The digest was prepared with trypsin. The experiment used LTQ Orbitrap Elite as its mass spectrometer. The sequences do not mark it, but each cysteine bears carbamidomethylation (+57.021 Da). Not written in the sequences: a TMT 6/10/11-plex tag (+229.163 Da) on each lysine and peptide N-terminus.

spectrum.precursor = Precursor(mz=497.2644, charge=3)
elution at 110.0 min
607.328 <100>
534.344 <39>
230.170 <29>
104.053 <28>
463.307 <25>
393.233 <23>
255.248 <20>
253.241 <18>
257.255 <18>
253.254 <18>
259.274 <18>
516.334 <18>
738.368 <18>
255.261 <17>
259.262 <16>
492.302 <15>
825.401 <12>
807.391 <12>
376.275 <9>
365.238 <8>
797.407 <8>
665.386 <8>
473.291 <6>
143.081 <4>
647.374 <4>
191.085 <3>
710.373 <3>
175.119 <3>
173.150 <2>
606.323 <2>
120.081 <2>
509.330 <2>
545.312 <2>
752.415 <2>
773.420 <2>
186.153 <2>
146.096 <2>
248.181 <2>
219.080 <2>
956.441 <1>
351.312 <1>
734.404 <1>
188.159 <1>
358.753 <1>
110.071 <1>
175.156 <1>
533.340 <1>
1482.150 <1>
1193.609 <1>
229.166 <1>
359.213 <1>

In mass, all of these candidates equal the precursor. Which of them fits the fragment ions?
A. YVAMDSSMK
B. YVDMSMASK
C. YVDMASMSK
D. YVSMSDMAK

B - YVDMSMASK.

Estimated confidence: 0.99
Fragment matches: 104.053 is immonium M, 191.085 is internal MS-CO, 219.080 is internal MS, 230.170 is intact tag, 365.238 is a1, 376.275 is y1, 393.233 is b1, 463.307 is y2, 492.302 is b2, 516.334 is y3-H2O, 534.344 is y3, 607.328 is b3, 647.374 is y4-H2O, 665.386 is y4, 710.373 is a4, 734.404 is y5-H2O, 738.368 is b4, 752.415 is y5, 797.407 is a5, 807.391 is b5-H2O, 825.401 is b5, 956.441 is b6